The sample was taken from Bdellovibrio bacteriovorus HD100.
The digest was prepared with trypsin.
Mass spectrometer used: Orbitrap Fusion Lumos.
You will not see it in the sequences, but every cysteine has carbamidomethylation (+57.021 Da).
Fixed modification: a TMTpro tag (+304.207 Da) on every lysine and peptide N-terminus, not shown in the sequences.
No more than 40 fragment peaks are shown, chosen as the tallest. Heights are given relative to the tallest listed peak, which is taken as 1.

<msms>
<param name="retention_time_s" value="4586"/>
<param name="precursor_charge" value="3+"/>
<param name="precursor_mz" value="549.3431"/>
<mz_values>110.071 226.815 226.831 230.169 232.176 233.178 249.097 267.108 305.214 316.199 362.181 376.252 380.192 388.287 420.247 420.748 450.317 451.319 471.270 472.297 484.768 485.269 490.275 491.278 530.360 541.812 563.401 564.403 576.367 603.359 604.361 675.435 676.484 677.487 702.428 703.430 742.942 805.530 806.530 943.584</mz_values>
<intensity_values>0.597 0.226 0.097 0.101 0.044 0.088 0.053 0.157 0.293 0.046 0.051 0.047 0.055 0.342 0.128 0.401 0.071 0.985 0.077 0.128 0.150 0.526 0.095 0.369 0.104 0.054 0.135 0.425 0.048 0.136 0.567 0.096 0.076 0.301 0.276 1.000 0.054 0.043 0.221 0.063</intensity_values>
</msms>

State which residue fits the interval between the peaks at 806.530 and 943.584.
Gap 137.054: histidine (H), residue mass 137.059.

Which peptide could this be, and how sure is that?
ADLVHEILK
Confidence in the match: 99%
Lower-ranked matches: none in contention

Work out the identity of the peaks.
451.319 [y1], 564.403 [y2], 677.487 [y3], 806.530 [y4], 943.584 [y5], 472.297 [y5^2], 376.252 [b1], 491.278 [b2], 604.361 [b3], 703.430 [b4], 420.748 [b5^2], 485.269 [b6^2], 541.812 [b7^2], 576.367 [a3], 675.435 [a4], 249.097 [int. HE-H2O], 267.108 [int. HE], 362.181 [int. HEI-H2O], 380.192 [int. HEI], 110.071 [H immonium], 305.214 [intact tag]